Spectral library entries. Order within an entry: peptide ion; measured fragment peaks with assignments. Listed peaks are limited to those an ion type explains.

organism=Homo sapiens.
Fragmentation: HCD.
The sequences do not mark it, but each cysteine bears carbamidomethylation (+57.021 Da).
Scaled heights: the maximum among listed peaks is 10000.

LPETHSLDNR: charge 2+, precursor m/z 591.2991
289.162, 10000 "y2";
175.119, 6646 "y1";
272.136, 2771 "y2-NH3";
604.303, 2708 "y5";
741.362, 2256 "y6";
842.414, 2036 "y7";
227.103, 1974 "PE internal";
173.129, 1736 "SL-CO internal";
110.071, 1555 "immonium H";
199.108, 1426 "PE-CO internal";
201.123, 1384 "SL internal";
239.114, 1179 "TH internal";
971.457, 1118 "y8";
328.151, 624 "PET internal";
1068.506, 476 "y9";
112.087, 400 "immonium R-NH3";
534.760, 393 "y9^2+";
824.412, 380 "y7-H2O";
404.191, 367 "y3";
183.150, 367 "a2";
453.211, 365 "HSLD internal";
310.140, 347 "PET-H2O internal";
157.108, 301 "y1-H2O";
158.092, 288 "y1-NH3"
Conf.: 99%

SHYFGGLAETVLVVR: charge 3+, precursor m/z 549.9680
486.340, 10000 "y4";
762.360, 5986 "b7";
686.459, 4158 "y6";
373.255, 3630 "y3";
585.407, 3528 "y5";
649.275, 3296 "b6";
833.398, 2971 "b8";
225.099, 2812 "b2";
815.501, 2795 "y7";
175.119, 2759 "y1";
1045.470, 1559 "b10-H2O";
120.081, 1448 "immonium F";
201.087, 1411 "AE internal";
388.162, 1271 "b3";
797.497, 1039 "y7-H2O";
886.542, 979 "y8";
173.129, 920 "TV-CO internal";
274.188, 874 "y2";
201.124, 814 "TV internal"
Conf.: 99%

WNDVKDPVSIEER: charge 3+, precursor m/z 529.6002
633.322, 10000 "y5";
159.092, 3491 "immonium W";
433.205, 2329 "y3";
829.443, 1896 "y7";
304.162, 1849 "y2";
546.290, 1437 "y4";
284.103, 1288 "b2-NH3";
741.316, 1170 "b6-NH3";
175.119, 728 "y1";
173.129, 704 "SI-CO internal";
944.471, 529 "y8";
201.124, 494 "SI internal";
169.133, 492 "PV-CO internal";
458.225, 444 "DVKD internal";
301.129, 362 "b2";
329.147, 327 "NDV internal";
197.129, 284 "PV internal"
Conf.: 99%

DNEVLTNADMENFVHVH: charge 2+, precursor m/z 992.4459
359.119, 10000 "b3";
458.187, 4417 "b4";
230.077, 3955 "b2";
392.203, 2773 "y3";
1413.620, 2487 "y12";
1526.704, 1694 "y13";
1312.574, 1682 "y11";
1127.491, 1644 "y9";
342.092, 1588 "b3-NH3";
1198.529, 1456 "y10";
156.076, 1396 "y1";
1012.466, 1367 "y8";
441.161, 1208 "b4-NH3";
237.134, 1088 "y2-H2O";
255.145, 1046 "y2";
752.385, 920 "y6";
491.271, 872 "y4";
571.270, 870 "b5";
343.160, 836 "NEV internal";
881.424, 827 "y7";
857.394, 757 "b8";
331.124, 756 "a3";
341.108, 698 "b3-H2O";
110.071, 624 "immonium H";
430.194, 607 "a4";
213.050, 592 "b2-NH3";
287.133, 583 "TNA internal";
440.176, 563 "b4-H2O";
972.421, 556 "b9";
244.092, 546 "NE internal";
554.248, 455 "b5-NH3";
212.066, 416 "b2-H2O";
216.098, 389 "TN internal";
707.306, 377 "y12^2+";
336.201, 362 "VHV internal";
983.938, 357 "p-NH3^2+"
Conf.: 99%